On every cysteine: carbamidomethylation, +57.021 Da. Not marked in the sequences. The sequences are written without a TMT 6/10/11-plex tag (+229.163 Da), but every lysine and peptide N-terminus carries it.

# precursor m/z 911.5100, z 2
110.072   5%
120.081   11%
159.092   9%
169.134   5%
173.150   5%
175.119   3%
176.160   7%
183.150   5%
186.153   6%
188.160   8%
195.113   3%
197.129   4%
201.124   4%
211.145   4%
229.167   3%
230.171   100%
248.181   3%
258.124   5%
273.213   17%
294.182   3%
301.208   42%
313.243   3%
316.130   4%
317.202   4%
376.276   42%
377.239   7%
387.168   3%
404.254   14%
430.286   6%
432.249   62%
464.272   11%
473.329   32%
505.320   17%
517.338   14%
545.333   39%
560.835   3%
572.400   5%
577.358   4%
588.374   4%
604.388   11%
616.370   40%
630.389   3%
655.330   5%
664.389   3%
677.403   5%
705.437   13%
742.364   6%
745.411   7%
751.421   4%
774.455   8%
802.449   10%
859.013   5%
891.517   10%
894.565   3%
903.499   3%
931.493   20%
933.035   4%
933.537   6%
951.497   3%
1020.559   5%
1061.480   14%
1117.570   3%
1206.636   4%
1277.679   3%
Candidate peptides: {"AMIAWEWTVEK": 0.99}
Modifications: only the fixed ones | Chemical formula: C80[13C]8H134N16[15N]2O21S | Monoisotopic mass: 1820.9901 Da | Precursor mass error: +8.4 ppm | Explained intensity: 70% | Protein match: Ryanodine receptor 1 (Ryr1, E9PZQ0) | Location: 2816-2826 | Protein's organism: Mus musculus | Precursor neutral mass: 1821.005 Da
Explained peaks:
230.171 tag ion
432.249 b2
376.276 y1
301.208 b1
616.370 b4
545.333 b3
931.493 b6
505.320 y2
273.213 a1
517.338 a3
404.254 a2
705.437 y4
604.388 y3
891.517 y5
802.449 b5
159.092 imm W
774.455 a5
258.124 int(AW)
1020.559 y6
316.130 int(WE)
1206.636 y7
201.124 int(TV)
588.374 a4
903.499 a6
387.168 int(AWE)
1277.679 y8
1117.570 b7

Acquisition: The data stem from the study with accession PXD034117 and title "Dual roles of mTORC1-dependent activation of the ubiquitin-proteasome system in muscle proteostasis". The origin of the sample is Mus musculus. Enzyme: trypsin. For these measurements the instrument was Q Exactive HF.